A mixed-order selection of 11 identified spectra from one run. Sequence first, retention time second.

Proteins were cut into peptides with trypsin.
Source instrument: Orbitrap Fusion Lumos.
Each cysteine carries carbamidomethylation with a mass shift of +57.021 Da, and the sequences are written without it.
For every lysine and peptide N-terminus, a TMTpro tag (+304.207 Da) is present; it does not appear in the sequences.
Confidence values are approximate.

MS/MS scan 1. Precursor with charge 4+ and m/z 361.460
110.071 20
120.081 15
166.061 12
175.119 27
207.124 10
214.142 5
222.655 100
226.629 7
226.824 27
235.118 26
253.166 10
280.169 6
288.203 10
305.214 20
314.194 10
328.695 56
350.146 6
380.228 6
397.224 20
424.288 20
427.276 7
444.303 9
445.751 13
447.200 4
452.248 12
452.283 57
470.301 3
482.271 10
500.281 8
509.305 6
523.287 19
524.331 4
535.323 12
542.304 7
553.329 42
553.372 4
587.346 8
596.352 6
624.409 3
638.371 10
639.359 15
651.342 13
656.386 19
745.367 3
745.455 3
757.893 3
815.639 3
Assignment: FTPHPDLRR (high, 99%)
Assignments: 175.119 [y1+]; 444.303 [y3+]; 222.655 [y3++]; 280.169 [y4++]; 656.386 [y5+]; 328.695 [y5++]; 397.224 [y6++]; 445.751 [y7++]; 452.283 [b1+]; 553.329 [b2+]; 314.194 [y2-NH3+]; 427.276 [y3-NH3+]; 214.142 [y3-NH3++]; 542.304 [y4-NH3+]; 638.371 [y5-H2O+]; 639.359 [y5-NH3+]; 535.323 [b2-H2O+]; 424.288 [a1+]; 207.124 [int. PH-CO]; 235.118 [int. PH]; 350.146 [int. HPD]; 447.200 [int. PHPD]; 482.271 [int. PDLR]; 110.071 [imm(H)]; 120.081 [imm(F)]; 305.214 [tag ion]
Elution time: 42.4 minutes

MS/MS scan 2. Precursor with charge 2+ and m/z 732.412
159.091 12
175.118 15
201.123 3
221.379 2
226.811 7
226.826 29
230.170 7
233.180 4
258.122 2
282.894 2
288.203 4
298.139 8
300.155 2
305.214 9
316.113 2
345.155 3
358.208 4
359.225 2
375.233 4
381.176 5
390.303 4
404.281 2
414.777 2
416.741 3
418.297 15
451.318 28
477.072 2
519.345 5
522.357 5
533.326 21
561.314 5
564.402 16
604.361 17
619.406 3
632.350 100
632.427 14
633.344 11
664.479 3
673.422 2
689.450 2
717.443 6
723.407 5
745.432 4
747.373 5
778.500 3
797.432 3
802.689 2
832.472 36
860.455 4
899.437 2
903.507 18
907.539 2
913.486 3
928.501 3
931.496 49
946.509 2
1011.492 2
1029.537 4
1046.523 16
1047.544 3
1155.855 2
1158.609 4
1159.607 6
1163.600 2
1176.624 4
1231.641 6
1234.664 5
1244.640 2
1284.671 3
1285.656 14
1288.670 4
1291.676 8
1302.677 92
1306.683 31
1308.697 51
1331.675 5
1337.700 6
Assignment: LDAIDAWSIR (high, 99%)
Assignments: 175.118 [y1+]; 288.203 [y2+]; 375.233 [y3+]; 561.314 [y4+]; 632.350 [y5+]; 747.373 [y6+]; 860.455 [y7+]; 931.496 [y8+]; 1046.523 [y9+]; 418.297 [b1+]; 533.326 [b2+]; 604.361 [b3+]; 717.443 [b4+]; 832.472 [b5+]; 903.507 [b6+]; 1176.624 [b8+]; 358.208 [y3-NH3+]; 913.486 [y8-H2O+]; 1158.609 [b8-H2O+]; 390.303 [a1+]; 689.450 [a4+]; 723.407 [p-H2O++]; 201.123 [int. SI]; 258.122 [int. AW]; 300.155 [int. DAI]; 345.155 [int. AWS]; 159.091 [imm(W)]; 305.214 [tag ion]
Elution time: 82.6 minutes

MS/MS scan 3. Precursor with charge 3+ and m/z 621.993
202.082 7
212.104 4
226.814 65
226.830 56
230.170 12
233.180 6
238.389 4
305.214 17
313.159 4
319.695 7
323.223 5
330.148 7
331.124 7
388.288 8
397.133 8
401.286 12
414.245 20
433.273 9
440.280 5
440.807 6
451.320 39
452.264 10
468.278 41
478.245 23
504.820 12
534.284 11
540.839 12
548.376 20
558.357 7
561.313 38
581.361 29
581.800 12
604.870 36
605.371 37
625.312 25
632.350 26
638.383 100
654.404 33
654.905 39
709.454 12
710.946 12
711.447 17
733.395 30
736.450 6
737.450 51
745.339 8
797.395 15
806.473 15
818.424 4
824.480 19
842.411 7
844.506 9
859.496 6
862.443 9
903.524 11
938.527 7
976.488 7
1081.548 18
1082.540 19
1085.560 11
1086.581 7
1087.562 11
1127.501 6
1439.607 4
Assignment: YIGVSNETAFGVM[+15.9949]R (high, 99%)
Assignments: 478.245 [y4+]; 625.312 [y5+]; 313.159 [y5++]; 797.395 [y7+]; 468.278 [b1+]; 581.361 [b2+]; 638.383 [b3+]; 737.450 [b4+]; 824.480 [b5+]; 938.527 [b6+]; 414.245 [y4-CH4SO+]; 561.313 [y5-CH4SO+]; 632.350 [y6-CH4SO+]; 733.395 [y7-CH4SO+]; 862.443 [y8-CH4SO+]; 976.488 [y9-CH4SO+]; 806.473 [b5-H2O+]; 440.280 [a1+]; 709.454 [a4+]; 331.124 [int. SNE]; 305.214 [tag ion]
Elution time: 65.7 minutes

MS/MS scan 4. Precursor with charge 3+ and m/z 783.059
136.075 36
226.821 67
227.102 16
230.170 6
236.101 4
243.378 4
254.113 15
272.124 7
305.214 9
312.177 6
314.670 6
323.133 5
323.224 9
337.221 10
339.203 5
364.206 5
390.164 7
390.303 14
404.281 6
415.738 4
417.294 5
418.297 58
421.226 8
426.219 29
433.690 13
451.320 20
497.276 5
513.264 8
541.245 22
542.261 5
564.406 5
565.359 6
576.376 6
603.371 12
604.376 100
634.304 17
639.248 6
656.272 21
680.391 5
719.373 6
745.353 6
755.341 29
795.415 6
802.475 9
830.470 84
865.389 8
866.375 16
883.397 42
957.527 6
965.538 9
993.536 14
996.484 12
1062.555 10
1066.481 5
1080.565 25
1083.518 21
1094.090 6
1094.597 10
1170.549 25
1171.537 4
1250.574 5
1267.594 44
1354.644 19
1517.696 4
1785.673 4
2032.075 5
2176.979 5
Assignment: IWPEYSPSSLQVDDNHR (high, 99%)
Assignments: 312.177 [y2+]; 426.219 [y3+]; 541.245 [y4+]; 656.272 [y5+]; 755.341 [y6+]; 883.397 [y7+]; 996.484 [y8+]; 1083.518 [y9+]; 542.261 [y9++]; 1170.549 [y10+]; 1267.594 [y11+]; 634.304 [y11++]; 1517.696 [y13+]; 418.297 [b1+]; 604.376 [b2+]; 830.470 [b4+]; 993.536 [b5+]; 1080.565 [b6+]; 639.248 [y5-NH3+]; 865.389 [y7-H2O+]; 866.375 [y7-NH3+]; 433.690 [y7-NH3++]; 1066.481 [y9-NH3+]; 1250.574 [y11-NH3+]; 1062.555 [b6-H2O+]; 390.303 [a1+]; 576.376 [a2+]; 802.475 [a4+]; 965.538 [a5+]; 227.102 [int. PE]; 254.113 [int. SPS-H2O]; 272.124 [int. SPS]; 390.164 [int. PEY]; 513.264 [int. PSSLQ]; 136.075 [imm(Y)]; 305.214 [tag ion]
Elution time: 71.7 minutes

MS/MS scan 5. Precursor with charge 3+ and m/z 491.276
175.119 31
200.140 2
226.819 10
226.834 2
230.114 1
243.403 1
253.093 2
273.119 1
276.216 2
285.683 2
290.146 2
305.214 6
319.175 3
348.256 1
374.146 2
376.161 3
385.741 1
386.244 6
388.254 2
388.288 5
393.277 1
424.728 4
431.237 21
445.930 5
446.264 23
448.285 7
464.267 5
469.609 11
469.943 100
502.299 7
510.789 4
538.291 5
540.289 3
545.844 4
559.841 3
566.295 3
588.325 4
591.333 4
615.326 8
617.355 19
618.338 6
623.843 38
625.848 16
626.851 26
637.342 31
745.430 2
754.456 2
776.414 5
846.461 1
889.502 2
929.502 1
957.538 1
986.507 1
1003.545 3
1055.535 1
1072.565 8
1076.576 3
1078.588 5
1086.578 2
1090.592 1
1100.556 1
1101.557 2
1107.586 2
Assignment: M[+15.9949]NIRPLHDR (high, 99%)
Assignments: 175.119 [y1+]; 290.146 [y2+]; 540.289 [y4+]; 637.342 [y5+]; 319.175 [y5++]; 510.789 [y8++]; 566.295 [b2+]; 273.119 [y2-NH3+]; 776.414 [y6-NH3+]; 889.502 [y7-NH3+]; 1003.545 [y8-NH3+]; 469.943 [p-CH4SO+++]; 305.214 [tag ion]
Elution time: 30.4 minutes

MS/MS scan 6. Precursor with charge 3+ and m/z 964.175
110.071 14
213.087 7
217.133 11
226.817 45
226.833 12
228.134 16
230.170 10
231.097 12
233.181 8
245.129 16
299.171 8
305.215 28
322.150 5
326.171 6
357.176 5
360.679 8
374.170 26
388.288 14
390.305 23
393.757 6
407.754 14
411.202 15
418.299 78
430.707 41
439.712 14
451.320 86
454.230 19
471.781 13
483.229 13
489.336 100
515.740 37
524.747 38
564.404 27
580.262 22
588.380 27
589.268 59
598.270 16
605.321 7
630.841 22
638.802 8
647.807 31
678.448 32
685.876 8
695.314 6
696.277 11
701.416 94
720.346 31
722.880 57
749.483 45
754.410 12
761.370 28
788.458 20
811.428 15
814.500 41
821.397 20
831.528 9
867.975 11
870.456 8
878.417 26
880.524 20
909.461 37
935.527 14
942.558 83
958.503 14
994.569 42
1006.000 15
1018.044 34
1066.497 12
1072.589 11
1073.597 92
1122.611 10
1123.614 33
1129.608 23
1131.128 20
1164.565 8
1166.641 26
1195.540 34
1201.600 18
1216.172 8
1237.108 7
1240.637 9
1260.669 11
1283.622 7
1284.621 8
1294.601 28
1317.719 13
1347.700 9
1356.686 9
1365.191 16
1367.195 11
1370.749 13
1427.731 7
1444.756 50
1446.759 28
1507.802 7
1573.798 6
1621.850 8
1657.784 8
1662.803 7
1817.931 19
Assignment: IAPDLQMPFEPSHENMANLK (high, 99%)
Assignments: 451.320 [y1+]; 564.404 [y2+]; 678.448 [y3+]; 749.483 [y4+]; 880.524 [y5+]; 994.569 [y6+]; 1123.614 [y7+]; 1260.669 [y8+]; 630.841 [y8++]; 1347.700 [y9+]; 1444.756 [y10+]; 722.880 [y10++]; 1573.798 [y11+]; 1817.931 [y13+]; 909.461 [y13++]; 1201.600 [y18++]; 1237.108 [y19++]; 418.299 [b1+]; 489.336 [b2+]; 701.416 [b4+]; 814.500 [b5+]; 942.558 [b6+]; 1073.597 [b7+]; 1317.719 [b9+]; 1446.759 [b10+]; 1006.000 [b15++]; 1427.731 [y10-NH3+]; 390.305 [a1+]; 958.503 [p-NH3+++]; 213.087 [int. PD]; 217.133 [int. PF-CO]; 228.134 [int. NL]; 245.129 [int. PF]; 299.171 [int. ANL]; 322.150 [int. PSH]; 326.171 [int. PDL]; 357.176 [int. DLQ]; 374.170 [int. PFE]; 454.230 [int. PDLQ]; 695.314 [int. PFEPSH]; 696.277 [int. PSHENM]; 110.071 [imm(H)]; 305.215 [tag ion]
Probable second peptide in the scan: DANDTGSTEVQVALLTAQINHLQGHFAEHK, charge 4, m/z 964.01; its peaks: 588.380 [y2+]; 605.321 [b3+]; 720.346 [b4+]; 788.458 [y4+]; 821.397 [b5+]; 878.417 [b6+]; 935.527 [y5+]; 1066.497 [b8+]; 1072.589 [y6+]; 1129.608 [y7+]; 1195.540 [b9+]; 1294.601 [b10+]; 1370.749 [y9+]; 1507.802 [y10+]; 1621.850 [y11+]
Elution time: 82.2 minutes

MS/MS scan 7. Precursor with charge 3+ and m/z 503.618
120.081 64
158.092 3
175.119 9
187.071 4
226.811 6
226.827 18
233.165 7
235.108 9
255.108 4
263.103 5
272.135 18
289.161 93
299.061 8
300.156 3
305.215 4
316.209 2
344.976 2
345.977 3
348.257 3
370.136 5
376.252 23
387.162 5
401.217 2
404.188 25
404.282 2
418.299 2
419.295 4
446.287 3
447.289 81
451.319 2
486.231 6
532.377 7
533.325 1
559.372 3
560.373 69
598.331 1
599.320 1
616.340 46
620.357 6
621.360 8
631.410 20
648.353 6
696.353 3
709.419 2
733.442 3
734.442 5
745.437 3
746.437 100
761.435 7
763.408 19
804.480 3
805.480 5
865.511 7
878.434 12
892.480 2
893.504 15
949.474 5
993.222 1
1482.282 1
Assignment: AALADFIVDNR (high, 99%)
Assignments: 175.119 [y1+]; 289.161 [y2+]; 404.188 [y3+]; 616.340 [y5+]; 763.408 [y6+]; 878.434 [y7+]; 949.474 [y8+]; 376.252 [b1+]; 447.289 [b2+]; 560.373 [b3+]; 631.410 [b4+]; 746.437 [b5+]; 893.504 [b6+]; 158.092 [y1-NH3+]; 272.135 [y2-NH3+]; 387.162 [y3-NH3+]; 486.231 [y4-NH3+]; 598.331 [y5-H2O+]; 599.320 [y5-NH3+]; 348.257 [a1+]; 419.295 [a2+]; 532.377 [a3+]; 865.511 [a6+]; 187.071 [int. AD]; 235.108 [int. DF-CO]; 263.103 [int. DF]; 300.156 [int. LAD]; 120.081 [imm(F)]; 305.215 [tag ion]
Elution time: 79.8 minutes

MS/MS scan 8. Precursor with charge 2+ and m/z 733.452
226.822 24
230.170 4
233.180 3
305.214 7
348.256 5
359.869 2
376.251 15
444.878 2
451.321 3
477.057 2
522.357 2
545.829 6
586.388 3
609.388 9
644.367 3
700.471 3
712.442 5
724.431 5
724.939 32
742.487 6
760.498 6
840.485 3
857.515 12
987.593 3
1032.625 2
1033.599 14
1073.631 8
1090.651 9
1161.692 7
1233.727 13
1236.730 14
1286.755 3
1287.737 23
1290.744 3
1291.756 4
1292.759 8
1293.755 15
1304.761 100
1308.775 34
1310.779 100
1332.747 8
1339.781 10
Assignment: APLRDSAK (high, 99%)
Assignments: 451.321 [y1+]; 522.357 [y2+]; 609.388 [y3+]; 1090.651 [y7+]; 545.829 [y7++]; 376.251 [b1+]; 586.388 [b3+]; 742.487 [b4+]; 857.515 [b5+]; 1073.631 [y7-NH3+]; 840.485 [b5-NH3+]; 348.256 [a1+]; 724.939 [p-NH3++]; 305.214 [tag ion]
Elution time: 39.7 minutes

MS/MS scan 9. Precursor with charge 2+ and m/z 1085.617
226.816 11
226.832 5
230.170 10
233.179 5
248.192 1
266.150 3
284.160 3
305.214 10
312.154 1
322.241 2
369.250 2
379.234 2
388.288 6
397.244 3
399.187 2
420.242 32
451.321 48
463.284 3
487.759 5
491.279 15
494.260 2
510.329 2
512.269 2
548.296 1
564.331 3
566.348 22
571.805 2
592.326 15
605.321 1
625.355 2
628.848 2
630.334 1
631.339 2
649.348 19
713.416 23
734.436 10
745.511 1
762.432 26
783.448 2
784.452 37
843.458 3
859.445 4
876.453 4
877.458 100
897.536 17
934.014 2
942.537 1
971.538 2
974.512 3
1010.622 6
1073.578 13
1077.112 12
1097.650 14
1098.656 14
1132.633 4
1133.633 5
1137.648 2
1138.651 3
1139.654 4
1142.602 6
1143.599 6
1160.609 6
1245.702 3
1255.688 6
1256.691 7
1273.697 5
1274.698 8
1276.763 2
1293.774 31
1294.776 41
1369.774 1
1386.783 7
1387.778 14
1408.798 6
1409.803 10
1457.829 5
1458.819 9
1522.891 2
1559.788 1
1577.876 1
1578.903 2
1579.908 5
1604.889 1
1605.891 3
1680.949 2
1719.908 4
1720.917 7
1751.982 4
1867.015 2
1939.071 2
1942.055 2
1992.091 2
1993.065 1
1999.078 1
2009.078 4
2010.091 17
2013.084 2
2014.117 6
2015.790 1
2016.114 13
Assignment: DATGIDPVSLIAFDK (high, 99%)
Assignments: 451.321 [y1+]; 566.348 [y2+]; 713.416 [y3+]; 784.452 [y4+]; 897.536 [y5+]; 1010.622 [y6+]; 1097.650 [y7+]; 1293.774 [y9+]; 1408.798 [y10+]; 1578.903 [y12+]; 420.242 [b1+]; 491.279 [b2+]; 592.326 [b3+]; 649.348 [b4+]; 762.432 [b5+]; 877.458 [b6+]; 974.512 [b7+]; 1073.578 [b8+]; 1160.609 [b9+]; 1273.697 [b10+]; 1386.783 [b11+]; 1457.829 [b12+]; 1604.889 [b13+]; 1719.908 [b14+]; 631.339 [b4-H2O+]; 859.445 [b6-H2O+]; 1142.602 [b9-H2O+]; 1255.688 [b10-H2O+]; 463.284 [a2+]; 564.331 [a3+]; 734.436 [a5+]; 1245.702 [a10+]; 1077.112 [p-NH3++]; 266.150 [int. PVS-H2O]; 284.160 [int. PVS]; 312.154 [int. DPV]; 397.244 [int. PVSL]; 399.187 [int. DPVS]; 510.329 [int. PVSLI]; 305.214 [tag ion]; 1098.656 [y7+ M+1]; 1143.599 [b9-H2O+ M+1]; 1256.691 [b10-H2O+ M+1]; 1294.776 [y9+ M+1]; 1720.917 [b14+ M+1]
Elution time: 88.0 minutes

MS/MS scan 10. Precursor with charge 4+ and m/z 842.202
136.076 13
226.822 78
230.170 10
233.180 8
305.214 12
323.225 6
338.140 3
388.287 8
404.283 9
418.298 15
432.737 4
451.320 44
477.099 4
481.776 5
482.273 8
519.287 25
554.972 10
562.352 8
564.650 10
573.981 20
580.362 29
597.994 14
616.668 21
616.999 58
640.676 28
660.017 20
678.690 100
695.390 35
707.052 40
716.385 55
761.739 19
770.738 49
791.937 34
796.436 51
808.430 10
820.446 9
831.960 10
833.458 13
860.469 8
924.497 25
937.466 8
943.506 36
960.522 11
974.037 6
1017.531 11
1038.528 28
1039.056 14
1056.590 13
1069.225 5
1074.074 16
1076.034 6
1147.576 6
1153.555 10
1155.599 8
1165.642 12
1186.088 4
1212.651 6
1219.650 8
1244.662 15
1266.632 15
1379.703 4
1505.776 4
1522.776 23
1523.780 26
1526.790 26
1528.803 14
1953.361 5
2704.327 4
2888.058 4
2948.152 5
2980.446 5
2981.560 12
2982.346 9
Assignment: VWTESEKNHEAGGIYLFTDEK (high, 99%)
Assignments: 451.320 [y1+]; 580.362 [y2+]; 695.390 [y3+]; 796.436 [y4+]; 943.506 [y5+]; 1056.590 [y6+]; 1219.650 [y7+]; 1165.642 [y15++]; 404.283 [b1+]; 820.446 [b4+]; 791.937 [b8++]; 860.469 [b9++]; 573.981 [b9+++]; 616.999 [b10+++]; 640.676 [b11+++]; 1017.531 [b13++]; 678.690 [b13+++]; 1074.074 [b14++]; 716.385 [b14+++]; 1155.599 [b15++]; 770.738 [b15+++]; 808.430 [b16+++]; 562.352 [y2-H2O+]; 1379.703 [y19-H2O++]; 136.076 [imm(Y)]; 305.214 [tag ion]
Probable second peptide in the scan: LIDGTVFDSSVAR, charge 2, m/z 842.47; its peaks: 519.287 [y5+]; 1038.528 [y10+]; 1153.555 [y11+]; 1266.632 [y12+]
Elution time: 76.1 minutes

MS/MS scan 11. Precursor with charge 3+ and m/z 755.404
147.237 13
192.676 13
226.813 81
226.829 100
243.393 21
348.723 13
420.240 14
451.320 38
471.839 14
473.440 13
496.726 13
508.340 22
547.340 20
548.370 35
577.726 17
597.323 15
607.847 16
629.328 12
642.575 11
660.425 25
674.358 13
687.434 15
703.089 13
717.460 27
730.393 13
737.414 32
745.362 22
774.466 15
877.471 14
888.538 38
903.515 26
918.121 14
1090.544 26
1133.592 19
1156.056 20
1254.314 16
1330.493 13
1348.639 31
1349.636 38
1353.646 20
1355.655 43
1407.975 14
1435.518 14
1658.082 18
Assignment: ELLGGEEVAGQFWQQLR (high, 99%)
Assignments: 730.393 [y5+]; 877.471 [y6+]; 1133.592 [y9+]; 547.340 [b2+]; 660.425 [b3+]; 717.460 [b4+]; 774.466 [b5+]; 903.515 [b6+]
Elution time: 87.7 minutes